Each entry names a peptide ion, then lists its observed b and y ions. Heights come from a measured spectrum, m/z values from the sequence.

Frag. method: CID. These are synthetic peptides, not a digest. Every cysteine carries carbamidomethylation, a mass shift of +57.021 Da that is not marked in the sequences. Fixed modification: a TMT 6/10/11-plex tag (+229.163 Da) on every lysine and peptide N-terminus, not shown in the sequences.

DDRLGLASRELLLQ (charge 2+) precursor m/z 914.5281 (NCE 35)
* 345.197;3701 "b1+"
* 460.224;700 "b2+"
* 607.346;200 "b9++"
* 616.325;200 "b3+"
* 671.867;700 "b10++"
* 684.920;3899 "y12++"
* 728.409;400 "b11++"
* 729.409;200 "b4+"
* 742.433;10000 "y13++"
* 771.472;400 "y6+"
* 784.952;1300 "b12++"
* 786.431;1100 "b5+"
* 841.494;5298 "b13++"
* 858.504;400 "y7+"
* 899.515;300 "b6+"
* 929.541;100 "y8+"
* 970.552;100 "b7+"
* 1042.625;100 "y9+"
* 1057.584;100 "b8+"
* 1099.647;400 "y10+"
* 1212.731;500 "y11+"
* 1213.685;300 "b9+"
* 1368.832;400 "y12+"
* 1483.859;400 "y13+"

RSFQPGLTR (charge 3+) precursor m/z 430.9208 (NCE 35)
* 175.119;2932 "y1+"
* 193.639;690 "b1++"
* 237.155;690 "b2++"
* 272.166;2932 "y5++"
* 276.167;862 "y2+"
* 310.690;862 "b3++"
* 336.195;172 "y6++"
* 374.719;5518 "b4++"
* 386.271;690 "b1+"
* 389.251;690 "y3+"
* 409.730;3621 "y7++"
* 423.245;345 "b5++"
* 446.272;3276 "y4+"
* 451.756;2759 "b6++"
* 453.246;517 "y8++"
* 473.303;517 "b2+"
* 508.298;3103 "b7++"
* 543.325;10000 "y5+"
* 558.822;6035 "b8++"
* 620.372;1035 "b3+"
* 671.383;172 "y6+"
* 748.430;1035 "b4+"
* 818.452;690 "y7+"
* 902.505;172 "b6+"
* 905.484;172 "y8+"

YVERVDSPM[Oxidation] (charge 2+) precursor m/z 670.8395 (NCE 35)
* 263.106;364 "y2+"
* 350.138;364 "y3+"
* 389.226;182 "b4++"
* 393.234;364 "b1+"
* 425.192;364 "y7++"
* 492.302;182 "b2+"
* 496.274;10000 "b6++"
* 539.790;909 "b7++"
* 588.317;545 "b8++"
* 621.345;728 "b3+"
* 720.334;182 "y6+"
* 948.445;364 "y8+"
* 991.541;728 "b6+"
* 1078.573;182 "b7+"

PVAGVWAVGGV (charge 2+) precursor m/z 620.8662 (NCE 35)
* 232.129;3332 "y3+"
* 331.198;3332 "y4+"
* 402.235;3332 "y5+"
* 426.291;3999 "b2+"
* 497.328;1333 "b3+"
* 554.350;3332 "b4+"
* 588.314;7998 "y6+"
* 653.418;7331 "b5+"
* 744.404;667 "y8+"
* 815.441;3332 "y9+"
* 839.498;5334 "b6+"
* 910.535;10000 "b7+"
* 1009.603;8666 "b8+"
* 1066.625;667 "b9+"

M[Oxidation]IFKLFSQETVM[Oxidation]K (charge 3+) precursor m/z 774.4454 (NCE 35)
* 311.693;294 "y3++"
* 376.276;5586 "y1+"
* 377.206;2354 "b1+"
* 426.739;883 "y5++"
* 490.290;1471 "b2+"
* 497.812;1765 "b4++"
* 523.311;4119 "y2+"
* 534.284;294 "y7++"
* 554.354;2942 "b5++"
* 607.818;294 "y8++"
* 622.380;3235 "y3+"
* 627.888;7939 "b6++"
* 637.358;883 "b3+"
* 664.360;294 "y9++"
* 671.404;3530 "b7++"
* 723.427;6177 "y4+"
* 735.433;5586 "b8++"
* 799.954;10000 "b9++"
* 842.989;1471 "y10++"
* 850.478;7646 "b10++"
* 852.470;2354 "y5+"
* 900.013;7646 "b11++"
* 916.523;4119 "y11++"
* 973.065;3235 "y12++"
* 973.530;5000 "b12++"
* 980.528;1765 "y6+"
* 994.616;588 "b4+"
* 1067.560;3235 "y7+"
* 1107.700;588 "b5+"
* 1214.629;1471 "y8+"
* 1327.713;294 "y9+"

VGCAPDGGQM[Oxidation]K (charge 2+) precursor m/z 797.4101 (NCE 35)
* 329.239;100 "b1+"
* 376.276;100 "y1+"
* 546.291;200 "b3+"
* 617.328;400 "b4+"
* 765.413;10000 "y5+"
* 829.408;1400 "b6+"
* 977.492;300 "y7+"
* 1265.582;200 "y10+"